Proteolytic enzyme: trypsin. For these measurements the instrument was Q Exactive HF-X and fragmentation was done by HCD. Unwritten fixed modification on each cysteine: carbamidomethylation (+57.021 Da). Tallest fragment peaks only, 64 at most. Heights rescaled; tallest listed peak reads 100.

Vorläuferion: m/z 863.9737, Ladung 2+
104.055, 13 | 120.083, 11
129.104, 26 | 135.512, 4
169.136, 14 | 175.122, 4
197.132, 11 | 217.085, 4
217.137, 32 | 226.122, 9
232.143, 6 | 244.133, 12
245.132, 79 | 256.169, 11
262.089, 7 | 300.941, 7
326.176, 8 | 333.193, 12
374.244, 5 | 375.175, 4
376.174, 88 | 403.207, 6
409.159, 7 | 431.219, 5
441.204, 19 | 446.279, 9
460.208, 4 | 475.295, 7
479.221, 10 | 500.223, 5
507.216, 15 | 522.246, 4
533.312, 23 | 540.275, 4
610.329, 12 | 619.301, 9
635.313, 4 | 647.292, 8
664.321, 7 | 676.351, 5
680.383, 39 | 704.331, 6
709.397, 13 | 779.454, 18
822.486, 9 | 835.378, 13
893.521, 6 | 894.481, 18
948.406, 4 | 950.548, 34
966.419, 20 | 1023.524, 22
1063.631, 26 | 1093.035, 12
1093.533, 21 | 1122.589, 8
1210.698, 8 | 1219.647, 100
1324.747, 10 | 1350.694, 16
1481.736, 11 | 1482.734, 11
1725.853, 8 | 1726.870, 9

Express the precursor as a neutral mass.
1725.933 Da, from (m/z − 1.00728) × 2.

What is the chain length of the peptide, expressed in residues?
Its length is 17 residues.

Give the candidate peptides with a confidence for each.
AAIM[+15.9949]NFLGAISFTGVAK (99%)

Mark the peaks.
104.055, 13 M immonium | 120.083, 11 F immonium
129.104, 26 y1-18 | 135.512, 4 ?
169.136, 14 ? | 175.122, 4 ?
197.132, 11 ? | 217.085, 4 ?
217.137, 32 ? | 226.122, 9 ?
232.143, 6 ? | 244.133, 12 ?
245.132, 79 ? | 256.169, 11 b3
262.089, 7 ? | 300.941, 7 ?
326.176, 8 ? | 333.193, 12 ?
374.244, 5 y4 | 375.175, 4 ?
376.174, 88 ? | 403.207, 6 b4
409.159, 7 ? | 431.219, 5 ?
441.204, 19 ? | 446.279, 9 ?
460.208, 4 ? | 475.295, 7 y5
479.221, 10 ? | 500.223, 5 b5-17
507.216, 15 ? | 522.246, 4 ?
533.312, 23 ? | 540.275, 4 ?
610.329, 12 ? | 619.301, 9 ?
635.313, 4 ? | 647.292, 8 b6-17
664.321, 7 b6 | 676.351, 5 ?
680.383, 39 ? | 704.331, 6 ?
709.397, 13 y7 | 779.454, 18 ?
822.486, 9 y8 | 835.378, 13 ?
893.521, 6 y9 | 894.481, 18 ?
948.406, 4 ? | 950.548, 34 y10
966.419, 20 ? | 1023.524, 22 ?
1063.631, 26 y11 | 1093.035, 12 ?
1093.533, 21 ? | 1122.589, 8 ?
1210.698, 8 y12 | 1219.647, 100 ?
1324.747, 10 y13 | 1350.694, 16 ?
1481.736, 11 ? | 1482.734, 11 ?
1725.853, 8 ? | 1726.870, 9 ?

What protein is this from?
Inorganic phosphate transporter (pitB, A0A1D2KYN1, Brochothrix thermosphacta), residues 49 to 65.

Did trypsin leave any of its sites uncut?
No, none.

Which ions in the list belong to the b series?
b3, b4 and b6.